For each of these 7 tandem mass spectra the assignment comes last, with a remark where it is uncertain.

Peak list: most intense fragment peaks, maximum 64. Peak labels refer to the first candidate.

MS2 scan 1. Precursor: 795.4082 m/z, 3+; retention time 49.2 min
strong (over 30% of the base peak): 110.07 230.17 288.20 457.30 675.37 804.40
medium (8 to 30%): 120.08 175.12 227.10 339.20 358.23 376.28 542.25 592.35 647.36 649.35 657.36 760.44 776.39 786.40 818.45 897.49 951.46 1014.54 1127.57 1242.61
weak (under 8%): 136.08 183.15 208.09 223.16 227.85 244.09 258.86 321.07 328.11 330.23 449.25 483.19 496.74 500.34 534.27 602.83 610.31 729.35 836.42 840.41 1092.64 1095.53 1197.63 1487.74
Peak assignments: immonium H 110.07; y1 175.12; internal EP 227.10; intact tag 230.17; internal QD 244.09; y2 288.20; a1 330.23; internal PLQ 339.20; b1 358.23; y7++ 449.25; b2 457.30; internal DTEH 483.19; y4 534.27; y5 647.36; b3-H2O 657.36; b3 675.37; y6 760.44; b4-H2O 786.40; b4 804.40; y7 897.49; b6 1014.54; y10 1242.61; b10 1487.74
Shortlist:
- [TMT6plex]-QVW[Dioxidation]EPLQDTEHLIMDLR 0.90
Bond coverage: 12 of 16 | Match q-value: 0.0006 | Protein: Retinol-binding protein 3 (RBP3, P10745) | Organism: Homo sapiens | Neutral mass: 2383.203 Da

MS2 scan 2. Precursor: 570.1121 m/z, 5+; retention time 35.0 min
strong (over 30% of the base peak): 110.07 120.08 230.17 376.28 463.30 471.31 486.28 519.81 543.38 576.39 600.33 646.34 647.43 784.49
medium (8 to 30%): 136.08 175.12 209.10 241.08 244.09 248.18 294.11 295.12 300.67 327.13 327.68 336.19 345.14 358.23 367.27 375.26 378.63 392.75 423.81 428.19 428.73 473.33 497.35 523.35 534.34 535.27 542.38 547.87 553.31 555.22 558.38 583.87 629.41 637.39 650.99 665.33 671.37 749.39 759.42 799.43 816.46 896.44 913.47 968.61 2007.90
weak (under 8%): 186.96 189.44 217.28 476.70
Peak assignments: immonium H 110.07; immonium F 120.08; internal HA 209.10; intact tag 230.17; internal QD 244.09; b1 358.23; y1 376.28; y5++ 392.75; y2 463.30; b2 486.28; y8++ 534.34; y3-H2O 558.38; y3 576.39; y9++ 583.87; b3 600.33; y4-H2O 629.41; y4 647.43; b4 671.37; y20+++ 749.39; y5 784.49; b5 799.43; b7-NH3 896.44; b7 913.47; y7 968.61
Shortlist:
- [TMT6plex]-QQNAQGGFSSTQDTVVALHALSK[TMT6plex] as its M+1 isotope 0.99
Bond coverage: 14 of 22 | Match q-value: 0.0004 | Protein: Alpha-2-macroglobulin (A2M, P01023) | Organism: Homo sapiens | Neutral mass: 2845.524 Da (M+1 peak)

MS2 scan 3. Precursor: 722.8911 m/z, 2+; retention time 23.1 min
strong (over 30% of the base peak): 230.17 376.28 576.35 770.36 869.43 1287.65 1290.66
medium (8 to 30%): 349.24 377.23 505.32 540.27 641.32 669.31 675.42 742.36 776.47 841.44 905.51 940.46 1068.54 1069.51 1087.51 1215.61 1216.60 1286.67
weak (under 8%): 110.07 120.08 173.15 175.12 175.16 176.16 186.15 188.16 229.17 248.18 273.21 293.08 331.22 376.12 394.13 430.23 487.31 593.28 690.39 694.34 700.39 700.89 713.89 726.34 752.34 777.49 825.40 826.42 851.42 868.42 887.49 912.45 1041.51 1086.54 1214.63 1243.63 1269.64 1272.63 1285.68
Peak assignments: immonium F 120.08; intact tag 230.17; internal M[Dioxidation]E 293.08; a1 349.24; internal M[Dioxidation]ET-H2O 376.12; y1 376.28; b1 377.23; internal M[Dioxidation]ET 394.13; y2-H2O 487.31; y2 505.32; b2 540.27; y3 576.35; a3 641.32; b3 669.31; y4 675.42; prec-H2O++ 713.89; a4 742.36; b4-H2O 752.34; b4 770.36; y5 776.47; a5 841.44; b5-H2O 851.42; b5 869.43; y6 905.51; b6 940.46; a7 1041.51; y7 1068.54; b7 1069.51
Shortlist:
- [TMT6plex]-FM[Dioxidation]ETVAEK[TMT6plex] 0.90
Bond coverage: 7 of 7 | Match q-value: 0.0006 | Protein: Clusterin (CLU, P10909) | Organism: Homo sapiens | Neutral mass: 1443.768 Da

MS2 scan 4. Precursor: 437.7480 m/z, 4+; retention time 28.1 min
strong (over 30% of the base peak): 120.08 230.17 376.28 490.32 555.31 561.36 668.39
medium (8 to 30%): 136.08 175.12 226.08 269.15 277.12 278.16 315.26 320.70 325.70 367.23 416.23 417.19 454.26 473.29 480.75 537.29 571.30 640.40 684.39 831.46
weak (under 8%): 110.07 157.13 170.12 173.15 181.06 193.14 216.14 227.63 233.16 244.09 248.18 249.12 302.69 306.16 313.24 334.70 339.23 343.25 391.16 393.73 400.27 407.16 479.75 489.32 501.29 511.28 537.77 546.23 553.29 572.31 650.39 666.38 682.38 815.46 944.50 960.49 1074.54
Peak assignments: -
Shortlist: no reliable match
Neutral mass: 1746.963 Da

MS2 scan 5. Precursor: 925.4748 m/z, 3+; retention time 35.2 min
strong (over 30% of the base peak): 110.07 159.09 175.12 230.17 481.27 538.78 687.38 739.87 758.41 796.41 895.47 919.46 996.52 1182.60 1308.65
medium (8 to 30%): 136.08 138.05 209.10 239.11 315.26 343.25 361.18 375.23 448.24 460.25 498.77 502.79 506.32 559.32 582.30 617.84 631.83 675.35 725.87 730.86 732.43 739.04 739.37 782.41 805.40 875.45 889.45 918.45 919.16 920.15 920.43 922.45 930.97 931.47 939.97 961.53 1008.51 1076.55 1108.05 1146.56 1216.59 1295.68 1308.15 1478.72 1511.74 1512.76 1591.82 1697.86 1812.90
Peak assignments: immonium H 110.07; immonium Y 136.08; immonium W 159.09; y1 175.12; internal HA 209.10; intact tag 230.17; internal TH 239.11; a1 315.26; b1 343.25; y3 361.18; b4++ 375.23; y8++ 448.24; y4 460.25; b6++ 481.27; y9++ 498.77; b2 506.32; b7++ 538.78; y5 559.32; b8++ 582.30; b9++ 631.83; b10++ 675.35; y6 687.38; b11-H2O++ 730.86; b4-NH3 732.43; b11++ 739.87; y7 758.41; b12++ 796.41; b13++ 889.45; y8 895.47; prec-NH3+++ 919.46; b14-H2O++ 930.97; b14-NH3++ 931.47; b14++ 939.97; b6 961.53; y9 996.52; b15++ 1008.51; b7 1076.55; b17++ 1108.05; b8-NH3 1146.56; y10 1182.60; y11 1295.68; b11 1478.72; y13 1511.74; b12 1591.82; y15 1697.86; y16 1812.90
Shortlist:
- [TMT6plex]-IYSRPDDSVSELWTHAQVVGER as its M+1 isotope 0.99
Bond coverage: 18 of 21 | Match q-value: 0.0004 | Protein: Retinol-binding protein 3 (RBP3, P10745) | Organism: Homo sapiens | Neutral mass: 2773.403 Da (M+1 peak)

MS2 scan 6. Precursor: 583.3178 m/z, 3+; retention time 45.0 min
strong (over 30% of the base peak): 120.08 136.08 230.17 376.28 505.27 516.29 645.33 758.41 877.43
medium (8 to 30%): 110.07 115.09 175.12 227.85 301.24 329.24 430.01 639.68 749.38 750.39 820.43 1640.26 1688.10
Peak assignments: immonium F 120.08; y1 175.12; intact tag 230.17; a1 301.24; b1 329.24; y5 516.29; y6 645.33; b4 749.38; y7 758.41; b5 820.43; b6 877.43
Shortlist:
- [TMT6plex]-VC[Carbamidomethyl]P[Oxidation]FAGILENGAVR 0.60
Neutral mass: 1746.932 Da

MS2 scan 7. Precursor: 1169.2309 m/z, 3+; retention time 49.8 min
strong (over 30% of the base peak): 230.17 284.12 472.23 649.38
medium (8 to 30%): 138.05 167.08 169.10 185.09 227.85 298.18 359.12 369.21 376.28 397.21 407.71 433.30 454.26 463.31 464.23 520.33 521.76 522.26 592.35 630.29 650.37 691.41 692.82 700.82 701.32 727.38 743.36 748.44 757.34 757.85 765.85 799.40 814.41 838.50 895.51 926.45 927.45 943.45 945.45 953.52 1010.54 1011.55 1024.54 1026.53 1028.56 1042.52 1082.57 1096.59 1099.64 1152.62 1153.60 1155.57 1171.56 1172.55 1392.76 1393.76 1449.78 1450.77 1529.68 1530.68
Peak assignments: intact tag 230.17; internal PAD 284.12; internal LPS 298.18; internal END 359.12; internal PSLA 369.21; y1 376.28; internal PADL 397.21; b5++ 407.71; y2 463.31; b6++ 472.23; b7++ 521.76; b3 630.29; y3 649.38; b10++ 700.82; b10++ isotope 701.32; b4 743.36; y4 748.44; b5 814.41; y5 895.51; b6 943.45; y6 1010.54; y6 isotope 1011.55; b7 1042.52; y8 1152.62; b8 1171.56; y11 1449.78; y11 isotope 1450.77; b11 1529.68; b11 isotope 1530.68
Shortlist:
- [TMT6plex]-SH[Oxidation]C[Carbamidomethyl]IAEVENDEMPADLPSLAADFVE[Carbamidomethyl]SK[TMT6plex] 0.75
Neutral mass: 3504.671 Da

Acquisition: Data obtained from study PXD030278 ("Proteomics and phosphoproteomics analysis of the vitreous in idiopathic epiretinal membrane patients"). The sample originates from Homo sapiens. Experimental condition: material: vitreous humor. The proteins underwent trypsin digestion. Precursors were fragmented using HCD; instrument: Orbitrap Exploris 480.